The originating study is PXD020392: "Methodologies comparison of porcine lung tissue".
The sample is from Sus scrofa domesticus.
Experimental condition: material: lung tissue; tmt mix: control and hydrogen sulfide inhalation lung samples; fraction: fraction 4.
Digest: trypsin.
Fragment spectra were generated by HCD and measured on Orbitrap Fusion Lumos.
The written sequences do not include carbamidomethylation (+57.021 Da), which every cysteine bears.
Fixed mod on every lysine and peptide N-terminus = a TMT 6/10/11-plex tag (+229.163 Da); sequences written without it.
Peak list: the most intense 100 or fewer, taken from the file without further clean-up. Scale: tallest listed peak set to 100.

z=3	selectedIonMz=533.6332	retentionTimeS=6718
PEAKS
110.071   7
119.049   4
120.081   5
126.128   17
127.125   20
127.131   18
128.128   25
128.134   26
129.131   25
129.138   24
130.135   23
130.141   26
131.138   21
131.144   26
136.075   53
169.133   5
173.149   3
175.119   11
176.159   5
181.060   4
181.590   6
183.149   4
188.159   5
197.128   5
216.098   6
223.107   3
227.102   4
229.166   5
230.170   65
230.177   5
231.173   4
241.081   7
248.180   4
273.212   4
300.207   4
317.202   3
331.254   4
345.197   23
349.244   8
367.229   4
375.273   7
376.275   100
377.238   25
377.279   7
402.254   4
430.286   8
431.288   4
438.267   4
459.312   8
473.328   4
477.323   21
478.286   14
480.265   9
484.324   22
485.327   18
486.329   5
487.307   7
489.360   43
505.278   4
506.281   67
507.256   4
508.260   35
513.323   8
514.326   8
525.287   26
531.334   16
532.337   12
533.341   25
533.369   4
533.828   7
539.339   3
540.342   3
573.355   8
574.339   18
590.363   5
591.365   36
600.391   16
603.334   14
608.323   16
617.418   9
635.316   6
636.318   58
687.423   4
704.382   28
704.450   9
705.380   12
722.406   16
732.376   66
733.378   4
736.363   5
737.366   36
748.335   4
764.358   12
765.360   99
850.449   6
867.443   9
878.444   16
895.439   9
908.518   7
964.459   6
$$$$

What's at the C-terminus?
K, lysine.

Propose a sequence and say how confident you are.
FEPEYSQIK
Assignment confidence: almost certain, 99%

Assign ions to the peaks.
[(376.275, "y1"), (489.360, "y2"), (617.418, "y3"), (704.450, "y4"), (377.238, "b1"), (506.281, "b2"), (603.334, "b3"), (732.376, "b4"), (895.439, "b5"), (600.391, "y3-NH3"), (687.423, "y4-NH3"), (964.459, "b6-H2O"), (349.244, "a1"), (478.286, "a2"), (704.382, "a4"), (867.443, "a5"), (120.081, "Imm-F"), (136.075, "Imm-Y"), (230.170, "intact tag"), (126.128, "reporter"), (127.125, "reporter"), (127.131, "reporter"), (128.128, "reporter"), (128.134, "reporter"), (129.131, "reporter"), (129.138, "reporter"), (130.135, "reporter"), (130.141, "reporter"), (131.138, "reporter"), (131.144, "reporter"), (231.173, "intact tag 13C"), (377.279, "y1 13C"), (705.380, "a4 13C"), (733.378, "b4 13C")]
Probably co-isolated: DYQELMNTK (3+), giving y2 477.323, b2 508.260, y3 591.365, b3 636.318, y4 722.406, b4 765.360, b5 878.444